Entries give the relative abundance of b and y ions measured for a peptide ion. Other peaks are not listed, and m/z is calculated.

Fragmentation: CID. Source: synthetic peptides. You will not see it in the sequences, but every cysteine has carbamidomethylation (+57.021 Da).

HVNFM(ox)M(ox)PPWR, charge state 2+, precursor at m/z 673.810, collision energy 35
- 237.135/392 b2
- 498.246/71 b4
- 555.304/285 y4
- 605.281/143 y9(2+)
- 645.281/107 b5
- 702.339/107 y5
- 792.317/143 b6
- 849.375/107 y6
- 996.443/143 y7
- 1110.486/999 y8
- 1209.554/107 y9

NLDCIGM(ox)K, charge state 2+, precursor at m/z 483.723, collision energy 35
- 228.134/240 b2
- 294.148/20 y2
- 343.161/40 b3
- 351.170/140 y3
- 426.701/100 y7(2+)
- 464.254/40 y4
- 503.192/20 b4
- 616.276/60 b5
- 624.284/120 y5
- 673.297/10 b6
- 739.311/999 y6
- 820.333/30 b7

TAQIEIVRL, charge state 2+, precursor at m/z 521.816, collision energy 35
- 173.092/60 b2
- 288.203/330 y2
- 301.151/180 b3
- 371.745/10 y6(2+)
- 387.271/250 y3
- 414.235/210 b4
- 435.774/629 y7(2+)
- 456.269/999 b8(2+)
- 471.293/50 y8(2+)
- 500.355/270 y4
- 543.277/110 b5
- 629.398/519 y5
- 656.361/110 b6
- 742.482/440 y6
- 755.430/160 b7
- 870.541/150 y7
- 911.531/40 b8

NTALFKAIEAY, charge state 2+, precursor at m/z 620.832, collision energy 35
- 182.081/178 y1
- 216.098/321 b2
- 253.118/285 y2
- 287.135/214 b3
- 382.161/321 y3
- 400.219/303 b4
- 421.226/36 y7(2+)
- 494.777/89 b9(2+)
- 495.245/107 y4
- 513.287/196 y9(2+)
- 530.295/999 b10(2+)
- 547.287/303 b5
- 563.811/107 y10(2+)
- 566.282/125 y5
- 675.382/125 b6
- 694.377/285 y6
- 746.420/178 b7
- 841.445/678 y7
- 859.504/856 b8
- 954.529/446 y8
- 988.546/624 b9
- 1025.567/339 y9
- 1059.583/446 b10

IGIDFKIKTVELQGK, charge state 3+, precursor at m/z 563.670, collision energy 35
- 171.113/10 b2
- 284.197/10 b3
- 287.663/10 y5(2+)
- 332.193/20 y3
- 399.224/30 b4
- 445.277/10 y4
- 451.769/30 y8(2+)
- 458.287/20 b8(2+)
- 508.811/20 b9(2+)
- 546.292/360 b5
- 572.358/20 y10(2+)
- 574.320/10 y5
- 645.893/110 y11(2+)
- 673.388/20 y6
- 674.387/20 b6
- 679.408/20 b12(2+)
- 703.406/500 y12(2+)
- 743.437/20 b13(2+)
- 759.948/430 y13(2+)
- 771.948/50 b14(2+)
- 774.436/20 y7
- 787.471/20 b7
- 788.459/999 y14(2+)
- 902.531/40 y8
- 915.566/20 b8

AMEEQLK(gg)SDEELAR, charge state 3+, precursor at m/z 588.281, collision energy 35
- 175.119/90 y1
- 203.085/140 b2
- 244.645/10 y4(2+)
- 246.156/70 y2
- 309.166/10 y5(2+)
- 332.127/70 b3
- 359.240/140 y3
- 366.680/20 y6(2+)
- 410.196/130 y7(2+)
- 461.170/60 b4
- 472.729/200 b7(2+)
- 488.283/230 y4
- 516.245/50 b8(2+)
- 531.265/410 y8(2+)
- 573.758/70 b9(2+)
- 617.325/220 y5
- 638.280/70 b10(2+)
- 651.836/50 y10(2+)
- 702.313/240 b6
- 716.357/190 y11(2+)
- 732.352/160 y6
- 759.343/50 b12(2+)
- 780.879/999 y12(2+)
- 794.862/20 b13(2+)
- 819.384/579 y7
- 846.399/70 y13(2+)
- 944.451/100 b7
- 1031.483/10 b8
- 1061.522/10 y8

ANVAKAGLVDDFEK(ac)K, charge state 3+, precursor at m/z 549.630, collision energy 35
- 186.087/130 b2
- 285.156/110 b3
- 297.168/20 y4(2+)
- 317.218/40 y2
- 354.682/30 y5(2+)
- 356.193/30 b4
- 363.219/10 b8(2+)
- 412.195/120 y6(2+)
- 412.753/90 b9(2+)
- 446.261/80 y3
- 461.729/130 y7(2+)
- 470.267/60 b10(2+)
- 484.288/20 b5
- 518.271/10 y8(2+)
- 527.780/60 b11(2+)
- 582.301/10 y10(2+)
- 593.329/110 y4
- 601.314/30 b12(2+)
- 646.348/110 y11(2+)
- 665.836/20 b13(2+)
- 681.867/999 y12(2+)
- 708.356/180 y5
- 725.430/120 b8
- 731.401/879 y13(2+)
- 750.888/60 b14(2+)
- 788.422/30 y14(2+)
- 823.383/310 y6
- 824.499/130 b9
- 922.452/30 y7
- 939.526/10 b10

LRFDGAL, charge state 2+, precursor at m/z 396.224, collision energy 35
- 132.102/250 y1
- 203.139/20 y2
- 260.160/10 y3
- 270.192/40 b2
- 330.677/110 b6(2+)
- 339.682/10 y6(2+)
- 375.187/10 y4
- 522.256/40 y5
- 532.288/40 b4
- 589.309/50 b5
- 660.346/999 b6
- 678.357/10 y6

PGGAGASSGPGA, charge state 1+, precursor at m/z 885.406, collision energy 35
- 283.140/209 b4
- 301.151/139 y4
- 388.183/209 y5
- 411.199/395 b6
- 475.215/581 y6
- 498.231/534 b7
- 546.252/116 y7
- 585.263/511 b8
- 603.273/627 y8
- 642.284/720 b9
- 674.310/349 y9
- 731.332/999 y10
- 788.353/395 y11